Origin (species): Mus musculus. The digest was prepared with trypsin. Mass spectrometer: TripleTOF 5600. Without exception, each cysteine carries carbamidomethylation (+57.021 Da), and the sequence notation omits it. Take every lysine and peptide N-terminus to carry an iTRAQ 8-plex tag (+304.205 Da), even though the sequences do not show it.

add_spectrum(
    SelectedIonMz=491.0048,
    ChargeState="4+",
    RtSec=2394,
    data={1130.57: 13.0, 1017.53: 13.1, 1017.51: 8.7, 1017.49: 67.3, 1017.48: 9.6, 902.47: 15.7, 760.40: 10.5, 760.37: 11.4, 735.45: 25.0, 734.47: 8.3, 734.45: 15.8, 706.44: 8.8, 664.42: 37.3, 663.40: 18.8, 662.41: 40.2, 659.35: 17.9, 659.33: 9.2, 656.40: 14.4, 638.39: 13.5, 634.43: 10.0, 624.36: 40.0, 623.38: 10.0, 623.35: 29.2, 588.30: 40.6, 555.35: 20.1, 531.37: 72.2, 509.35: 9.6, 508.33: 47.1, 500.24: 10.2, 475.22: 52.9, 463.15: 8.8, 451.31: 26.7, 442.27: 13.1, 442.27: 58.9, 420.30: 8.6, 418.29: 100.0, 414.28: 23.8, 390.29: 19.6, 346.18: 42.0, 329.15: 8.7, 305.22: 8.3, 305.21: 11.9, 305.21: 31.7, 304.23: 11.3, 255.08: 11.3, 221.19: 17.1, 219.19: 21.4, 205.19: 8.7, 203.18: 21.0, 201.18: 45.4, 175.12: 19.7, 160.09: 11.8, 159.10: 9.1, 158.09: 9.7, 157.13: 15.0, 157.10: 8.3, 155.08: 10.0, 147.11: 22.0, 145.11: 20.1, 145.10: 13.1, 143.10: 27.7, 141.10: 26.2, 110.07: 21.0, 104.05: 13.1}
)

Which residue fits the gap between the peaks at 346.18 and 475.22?
The gap amounts to 129.04; the matching residue is glutamate (E) at residue mass 129.04.

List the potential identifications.
HLTMDDLATALEGNR
Estimated confidence: 0.99

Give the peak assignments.
mz,ion
104.05,immonium M
110.07,immonium H
158.09,y1-NH3
175.12,y1
305.21,tag ion
329.15,y3-NH3
346.18,y3
414.28,a1
442.27,b1
463.15,int. TMDD
475.22,y4
500.24,b6-H2O^2+
555.35,b2
588.30,y5
638.39,b3-H2O
656.40,b3
659.35,y6
760.37,y14^2+
760.40,y7
902.47,b5
1017.49,b6
1130.57,b7